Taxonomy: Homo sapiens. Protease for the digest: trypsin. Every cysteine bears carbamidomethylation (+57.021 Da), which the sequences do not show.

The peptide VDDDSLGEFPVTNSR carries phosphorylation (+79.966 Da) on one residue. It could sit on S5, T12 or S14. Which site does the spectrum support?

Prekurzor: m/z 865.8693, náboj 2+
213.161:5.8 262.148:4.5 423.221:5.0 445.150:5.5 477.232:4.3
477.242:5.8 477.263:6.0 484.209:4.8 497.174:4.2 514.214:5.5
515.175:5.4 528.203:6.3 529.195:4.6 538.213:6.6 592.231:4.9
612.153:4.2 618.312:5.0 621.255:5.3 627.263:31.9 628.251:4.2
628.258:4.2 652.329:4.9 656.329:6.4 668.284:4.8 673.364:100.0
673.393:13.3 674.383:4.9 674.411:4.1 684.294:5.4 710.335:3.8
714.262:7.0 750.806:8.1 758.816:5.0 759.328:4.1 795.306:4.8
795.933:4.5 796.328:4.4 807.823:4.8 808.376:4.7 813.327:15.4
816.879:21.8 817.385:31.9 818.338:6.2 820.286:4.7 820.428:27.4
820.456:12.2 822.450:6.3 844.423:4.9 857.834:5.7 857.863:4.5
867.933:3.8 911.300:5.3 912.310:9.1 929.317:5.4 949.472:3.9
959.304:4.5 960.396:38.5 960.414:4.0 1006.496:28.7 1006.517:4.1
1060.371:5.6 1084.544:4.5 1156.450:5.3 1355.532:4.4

Site = S5; peptide = VDDDS[+79.9663]LGEFPVTNSR. The site that agrees with y6 at 673.364, y7 at 820.428 and y9 at 1006.496 is S5 and not T12. Ion(s) y6 at 673.364, y7 at 820.428 and y9 at 1006.496: match for S5, no match for S14.

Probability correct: 99%
Identified fragments: 262.148: y2, 445.150: b4, 477.242: y4, 612.153: b5, 627.263: b6-H3PO4, 652.329: y12-H3PO4^2+, 656.329: y6-NH3, 673.364: y6, 684.294: b7-H3PO4, 758.816: y13^2+, 807.823: y14-NH3^2+, 813.327: b8-H3PO4, 816.879: p-H3PO4^2+, 817.385: p-H3PO4^2+ iso1, 820.428: y7, 911.300: b8, 949.472: y8, 960.396: b9-H3PO4, 1006.496: y9, 1355.532: b12